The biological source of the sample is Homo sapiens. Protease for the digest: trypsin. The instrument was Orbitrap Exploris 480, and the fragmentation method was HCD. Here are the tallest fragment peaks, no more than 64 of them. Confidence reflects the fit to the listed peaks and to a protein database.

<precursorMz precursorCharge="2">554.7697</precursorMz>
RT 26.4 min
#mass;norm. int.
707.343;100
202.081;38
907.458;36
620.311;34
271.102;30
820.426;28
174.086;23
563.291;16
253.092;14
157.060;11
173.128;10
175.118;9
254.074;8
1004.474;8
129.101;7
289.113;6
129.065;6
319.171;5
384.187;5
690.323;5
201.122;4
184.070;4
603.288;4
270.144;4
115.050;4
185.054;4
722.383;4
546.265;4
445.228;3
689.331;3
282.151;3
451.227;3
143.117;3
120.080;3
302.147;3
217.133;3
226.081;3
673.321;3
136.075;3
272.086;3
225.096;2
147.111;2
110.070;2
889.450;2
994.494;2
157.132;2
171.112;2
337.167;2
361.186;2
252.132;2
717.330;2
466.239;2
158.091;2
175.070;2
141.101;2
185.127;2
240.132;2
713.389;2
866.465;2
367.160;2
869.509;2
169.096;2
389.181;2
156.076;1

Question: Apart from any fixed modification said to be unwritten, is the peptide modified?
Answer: No modifications to list.

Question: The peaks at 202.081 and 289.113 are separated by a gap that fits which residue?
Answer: The residue matching the gap of 87.032 is serine (S), residue mass 87.032.

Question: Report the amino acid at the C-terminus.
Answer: That is arginine (R).

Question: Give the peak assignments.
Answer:
  120.080 immonium F
  157.060 int. SS-18
  158.091 y_1-17
  173.128 int. SI-28
  174.086 a_2
  175.070 int. SS
  175.118 y_1
  184.070 b_2-18
  185.054 b_2-17
  201.122 int. SI
  202.081 b_2
  271.102 b_3-18
  272.086 b_3-17
  282.151 y_5^2+
  289.113 b_3
  302.147 y_3-17
  319.171 y_3
  384.187 b_4-18
  389.181 int. SGPF
  445.228 y_9-18^2+
  466.239 y_4
  563.291 y_5
  603.288 y_6-17
  620.311 y_6
  689.331 y_7-18
  690.323 y_7-17
  707.343 y_7
  820.426 y_8
  889.450 y_9-18
  907.458 y_9
  994.494 y_10

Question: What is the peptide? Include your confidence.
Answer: NSSISGPFGSR 0.99

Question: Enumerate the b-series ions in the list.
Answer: b2 and b3.

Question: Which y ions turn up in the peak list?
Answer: y1, y3, y4, y5, y6, y7, y8, y9 and y10.